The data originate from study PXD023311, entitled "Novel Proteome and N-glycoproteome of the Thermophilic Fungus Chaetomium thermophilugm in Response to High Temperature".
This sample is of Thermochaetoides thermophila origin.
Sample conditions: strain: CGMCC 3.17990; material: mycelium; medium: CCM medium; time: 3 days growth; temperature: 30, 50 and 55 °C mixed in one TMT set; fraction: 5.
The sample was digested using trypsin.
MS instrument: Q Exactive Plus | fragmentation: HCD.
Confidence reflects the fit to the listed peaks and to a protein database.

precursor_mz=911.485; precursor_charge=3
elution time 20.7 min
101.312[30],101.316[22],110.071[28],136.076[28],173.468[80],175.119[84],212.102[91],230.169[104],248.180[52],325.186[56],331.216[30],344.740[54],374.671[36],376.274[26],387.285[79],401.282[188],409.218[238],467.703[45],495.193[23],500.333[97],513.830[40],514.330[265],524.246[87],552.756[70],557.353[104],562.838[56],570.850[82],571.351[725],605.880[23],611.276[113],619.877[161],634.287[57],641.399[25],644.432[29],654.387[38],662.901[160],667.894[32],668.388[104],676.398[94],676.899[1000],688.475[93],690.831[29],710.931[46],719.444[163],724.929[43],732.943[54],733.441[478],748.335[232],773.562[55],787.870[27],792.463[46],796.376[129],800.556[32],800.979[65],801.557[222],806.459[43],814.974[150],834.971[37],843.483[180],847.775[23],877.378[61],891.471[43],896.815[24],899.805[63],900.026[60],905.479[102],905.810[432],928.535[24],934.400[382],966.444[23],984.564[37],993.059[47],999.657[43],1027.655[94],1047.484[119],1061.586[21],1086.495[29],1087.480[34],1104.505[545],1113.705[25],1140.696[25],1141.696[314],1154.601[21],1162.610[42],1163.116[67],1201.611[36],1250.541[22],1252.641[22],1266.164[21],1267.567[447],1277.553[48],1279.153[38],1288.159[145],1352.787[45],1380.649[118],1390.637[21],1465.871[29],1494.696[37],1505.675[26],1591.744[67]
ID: [+229.1629]-TK[+229.1629]LPENPNLYGLGEHSDSFR
Conf.: 99%
Modifications: a TMT 6/10/11-plex tag on the N-terminus and a TMT 6/10/11-plex tag on K2; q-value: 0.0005; Neutral mass: 2731.433 Da
Matched peaks:
175.119 y1 +R
409.218 y3 +SF
524.246 y4 +D
611.276 y5 +S
748.335 y6 +H
374.671 y6^2
877.378 y7 +E
934.400 y8 +G
467.703 y8^2
1047.484 y9 +L
1104.505 y10 +G
552.756 y10^2
1267.567 y11 +Y
634.287 y11^2
1380.649 y12 +L
690.831 y12^2
1494.696 y13 +N
1591.744 y14 +P
796.376 y14^2
966.444 y17^2 +PEN
1201.611 y19^2 +K[+229.1629]L
331.216 b1 +[+229.1629]-T
688.475 b2 +K[+229.1629]
344.740 b2^2
801.557 b3 +L
401.282 b3^2
1027.655 b5 +PE
514.330 b5^2
1141.696 b6 +N
571.351 b6^2
619.877 b7^2 +P
1352.787 b8 +N
676.899 b8^2
1465.871 b9 +L
733.441 b9^2
814.974 b10^2 +Y
843.483 b11^2 +G
900.026 b12^2 +L
928.535 b13^2 +G
993.059 b14^2 +E
1061.586 b15^2 +H
1162.610 b17^2 +SD
1086.495 y10-18
1087.480 y10-17
1250.541 y11-17
787.870 y14-17^2
562.838 b6-17^2
667.894 b8-18^2
668.388 b8-17^2
724.929 b9-17^2
806.459 b10-17^2
834.971 b11-17^2
773.562 a3
999.657 a5
1113.705 a6
905.479 parent-18^3
905.810 parent-17^3
212.102 internal NP
325.186 internal PNL
110.071 imm H
136.076 imm Y
230.169 tag ion
1163.116 b17^2 iso1